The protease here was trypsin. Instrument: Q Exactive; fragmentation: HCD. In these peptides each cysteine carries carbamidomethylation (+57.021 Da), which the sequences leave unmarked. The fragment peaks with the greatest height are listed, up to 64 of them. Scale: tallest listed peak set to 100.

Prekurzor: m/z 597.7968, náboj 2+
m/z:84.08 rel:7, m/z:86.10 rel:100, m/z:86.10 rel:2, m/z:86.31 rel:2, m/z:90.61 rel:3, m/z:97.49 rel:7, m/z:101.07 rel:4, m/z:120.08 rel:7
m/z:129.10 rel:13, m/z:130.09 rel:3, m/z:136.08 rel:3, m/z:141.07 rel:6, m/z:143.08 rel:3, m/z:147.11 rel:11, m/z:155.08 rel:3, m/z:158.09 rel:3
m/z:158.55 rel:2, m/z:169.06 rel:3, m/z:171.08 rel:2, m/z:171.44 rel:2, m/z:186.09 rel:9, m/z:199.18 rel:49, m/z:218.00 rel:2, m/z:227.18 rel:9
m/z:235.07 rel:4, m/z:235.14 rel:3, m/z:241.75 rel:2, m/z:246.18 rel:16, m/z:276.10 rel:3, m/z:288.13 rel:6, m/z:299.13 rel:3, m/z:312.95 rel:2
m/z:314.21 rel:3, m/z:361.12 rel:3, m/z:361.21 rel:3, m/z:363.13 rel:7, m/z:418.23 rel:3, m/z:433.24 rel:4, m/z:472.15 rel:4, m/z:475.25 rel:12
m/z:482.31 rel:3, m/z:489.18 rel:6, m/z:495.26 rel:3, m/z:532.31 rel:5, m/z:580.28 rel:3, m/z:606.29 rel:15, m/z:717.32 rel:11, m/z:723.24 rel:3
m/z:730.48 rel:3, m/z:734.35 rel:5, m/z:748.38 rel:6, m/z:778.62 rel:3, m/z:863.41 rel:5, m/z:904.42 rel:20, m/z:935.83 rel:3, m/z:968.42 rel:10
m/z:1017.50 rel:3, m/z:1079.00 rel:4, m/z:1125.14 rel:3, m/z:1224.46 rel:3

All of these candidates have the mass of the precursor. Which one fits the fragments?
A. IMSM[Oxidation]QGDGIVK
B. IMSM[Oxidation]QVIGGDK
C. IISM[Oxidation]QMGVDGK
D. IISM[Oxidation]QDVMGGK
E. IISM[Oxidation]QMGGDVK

Which one? E, IISM[Oxidation]QMGGDVK.

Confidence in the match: 99%
Peaks accounted for: 86.10 Imm-L/I; 199.18 a2; 904.42 y9-CH4SO; 246.18 y2; 606.29 y6; 129.10 y1-H2O; 475.25 y5; 147.11 y1; 717.32 y7-NH3; 968.42 y9; 227.18 b2; 363.13 int(SM[Oxidation]Q); 84.08 Imm-K-NH3; 734.35 y7; 101.07 Imm-Q; 235.07 int(SM[Oxidation]); 361.12 int(MGGD); 418.23 y4; 1017.50 y10-CH4SO; 361.21 y3; 130.09 y1-NH3; 314.21 b3; 276.10 int(M[Oxidation]Q)